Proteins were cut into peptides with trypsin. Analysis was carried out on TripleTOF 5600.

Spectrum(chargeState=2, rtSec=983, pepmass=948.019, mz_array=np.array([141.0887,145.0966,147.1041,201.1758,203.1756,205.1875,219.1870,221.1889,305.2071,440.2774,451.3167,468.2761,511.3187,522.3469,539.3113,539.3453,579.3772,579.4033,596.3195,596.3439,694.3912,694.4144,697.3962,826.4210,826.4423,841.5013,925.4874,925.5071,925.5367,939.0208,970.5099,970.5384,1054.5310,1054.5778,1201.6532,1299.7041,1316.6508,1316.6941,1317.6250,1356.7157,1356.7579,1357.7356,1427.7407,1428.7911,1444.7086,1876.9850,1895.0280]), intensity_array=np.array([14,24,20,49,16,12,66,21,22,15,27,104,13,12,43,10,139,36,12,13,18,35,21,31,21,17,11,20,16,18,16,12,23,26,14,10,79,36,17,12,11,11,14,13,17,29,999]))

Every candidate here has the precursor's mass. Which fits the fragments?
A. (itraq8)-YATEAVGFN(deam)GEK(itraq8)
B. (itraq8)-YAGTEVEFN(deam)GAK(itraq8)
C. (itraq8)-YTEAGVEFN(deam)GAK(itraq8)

Best fit: B

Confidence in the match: confident, 99%
Fragment assignments: 579.3772 (y3), 468.2761 (b1), 1316.6508 (b9), 539.3113 (b2), 694.4144 (y4), 826.4210 (b5), 451.3167 (y1), 1054.5310 (b7), 1444.7086 (b11), 970.5099 (y6), 440.2774 (a1), 1427.7407 (y11), 596.3439 (b3), 511.3187 (a2), 522.3469 (y2), 1356.7157 (y10), 925.4874 (b6)